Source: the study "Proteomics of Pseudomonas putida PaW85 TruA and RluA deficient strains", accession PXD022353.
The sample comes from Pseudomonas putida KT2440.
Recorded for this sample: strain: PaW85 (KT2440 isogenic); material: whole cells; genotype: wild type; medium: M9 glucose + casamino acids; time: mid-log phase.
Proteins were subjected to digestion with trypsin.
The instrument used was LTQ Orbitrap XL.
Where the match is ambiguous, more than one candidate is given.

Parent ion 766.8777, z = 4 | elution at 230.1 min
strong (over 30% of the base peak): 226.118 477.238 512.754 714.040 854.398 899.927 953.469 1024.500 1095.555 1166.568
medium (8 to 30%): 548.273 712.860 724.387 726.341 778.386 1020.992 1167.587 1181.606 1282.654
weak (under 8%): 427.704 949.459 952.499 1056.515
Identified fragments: {"724.387": "y6", "952.499": "y8", "1167.587": "y10", "1020.992": "y19++", "1056.515": "y20++", "726.341": "b6", "854.398": "b7", "427.704": "b7++", "953.469": "b8", "477.238": "b8++", "1024.500": "b9", "512.754": "b9++", "1095.555": "b10", "548.273": "b10++", "1166.568": "b11", "949.459": "b18++"}
Likeliest peptide: [Gln->pyro-Glu]-QRVETEQVAAAVNQM[Oxidation]AATSQEVANHVQR
Match confidence: 90%
Lower-ranked matches: n/a
Calculated mass: 3063.4792 Da
Matched intensity: 68%
Bonds covered: 9 of 27
Protein: Methyl-accepting chemotaxis protein (E6B08_08910, A0A4D6XAT2)
Organism: Pseudomonas putida
Observed mass: 3063.482 Da